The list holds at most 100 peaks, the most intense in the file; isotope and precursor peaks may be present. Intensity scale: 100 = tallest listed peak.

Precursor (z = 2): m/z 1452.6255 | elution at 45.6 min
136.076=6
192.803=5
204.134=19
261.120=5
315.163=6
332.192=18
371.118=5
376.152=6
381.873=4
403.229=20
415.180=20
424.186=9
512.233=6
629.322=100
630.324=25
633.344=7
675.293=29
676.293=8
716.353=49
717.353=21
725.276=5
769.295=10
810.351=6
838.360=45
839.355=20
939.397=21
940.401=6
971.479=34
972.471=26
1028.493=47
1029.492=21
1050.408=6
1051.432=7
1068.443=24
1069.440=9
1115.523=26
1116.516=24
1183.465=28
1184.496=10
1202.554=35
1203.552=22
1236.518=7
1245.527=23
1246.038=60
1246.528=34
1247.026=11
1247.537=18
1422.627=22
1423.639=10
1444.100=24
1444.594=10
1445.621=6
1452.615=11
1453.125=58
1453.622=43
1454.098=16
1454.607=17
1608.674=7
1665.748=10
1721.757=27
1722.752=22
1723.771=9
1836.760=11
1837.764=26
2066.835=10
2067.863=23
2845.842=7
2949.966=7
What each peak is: 136.076 is imm(Y) | 204.134 is y2 | 261.120 is int PY | 315.163 is y3-NH3 | 332.192 is y3 | 403.229 is y4 | 415.180 is b4 | 424.186 is int PYY | 512.233 is b5 | 629.322 is y6 | 630.324 is y6 M+1 | 675.293 is b6 | 676.293 is b6 M+1 | 716.353 is y7 | 717.353 is y7 M+1 | 769.295 is int PYYTEN(+0.98) | 838.360 is b7 | 939.397 is b8 | 940.401 is b8 M+1 | 971.479 is y10 | 1028.493 is y11 | 1029.492 is y11 M+1 | 1068.443 is b9 | 1069.440 is b9 M+1 | 1115.523 is y12 | 1183.465 is b10 | 1202.554 is y13 | 1203.552 is y13 M+1 | 1236.518 is y25-H2O++ | 1245.527 is y25++ | 1246.038 is y25++ M+1 | 1422.627 is y15 | 1423.639 is y15 M+1 | 1444.100 is precursor-NH3++ | 1444.594 is precursor-NH3++ M+1 | 1452.615 is precursor++ | 1721.757 is y19 | 1722.752 is y19 M+1
Candidates, best first:
  LGEDPYYTEN(+0.98)GGGQGYSSGPGTSPEAQGK (confidence 0.99)
Modified residues: deamidation on N10
Bonds covered: 17 of 28
From protein: Hematopoietic progenitor cell antigen CD34 (CD34, P28906)
Position in protein: 324-352
Measured neutral mass: 2903.236 Da
Order not fixed by the main ion series: L1-D4, G11-Q14, G15-Y16, P20-T22, P24-E25, G28-K29

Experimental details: The sample analysed here came from Homo sapiens. Sample conditions: extract: whole proteome; method: triplex SILAC (light/medium/heavy), basic reversed-phase fractionation, Q Exactive; silac mix: light lenalidomide 1 uM, medium lenalidomide 10 uM, heavy DMSO; fraction: 12. For digestion, trypsin was used. Fragmentation was carried out by HCD.